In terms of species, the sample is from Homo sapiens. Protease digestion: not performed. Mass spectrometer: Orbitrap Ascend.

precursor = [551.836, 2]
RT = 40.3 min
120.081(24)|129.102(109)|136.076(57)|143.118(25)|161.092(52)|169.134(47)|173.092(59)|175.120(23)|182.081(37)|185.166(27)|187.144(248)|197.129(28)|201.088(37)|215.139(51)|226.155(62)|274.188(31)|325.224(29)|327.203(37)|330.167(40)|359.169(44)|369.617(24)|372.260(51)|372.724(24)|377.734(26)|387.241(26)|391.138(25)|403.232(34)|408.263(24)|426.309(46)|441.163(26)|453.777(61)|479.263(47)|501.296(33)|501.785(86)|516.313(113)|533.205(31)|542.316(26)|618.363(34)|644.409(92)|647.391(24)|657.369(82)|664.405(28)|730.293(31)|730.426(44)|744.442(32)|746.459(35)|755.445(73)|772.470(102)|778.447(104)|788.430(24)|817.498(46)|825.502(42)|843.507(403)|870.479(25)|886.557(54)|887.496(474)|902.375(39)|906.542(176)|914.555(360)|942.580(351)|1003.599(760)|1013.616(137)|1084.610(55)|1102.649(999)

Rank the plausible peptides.
VPKNYKLVAA, 0.99

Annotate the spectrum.
y9	1003.599
b7	843.507
b8	942.580
y8	906.542
b9	1013.616
y7	778.447
y8(2+)	453.777
Y immonium	136.076
y2	161.092
a2	169.134
b6	730.426
b7-H2O	825.502
int PKNYKL	744.442
b3	325.224
b2	197.129
y6	664.405
Probable second peptide in the scan: TLDQKIERV, 2+, precursor 551.32. Ions: b2 215.139, y2 274.188, b3 330.167, y3 403.232, y4 516.313, y5 644.409, y6 772.470, y7 887.496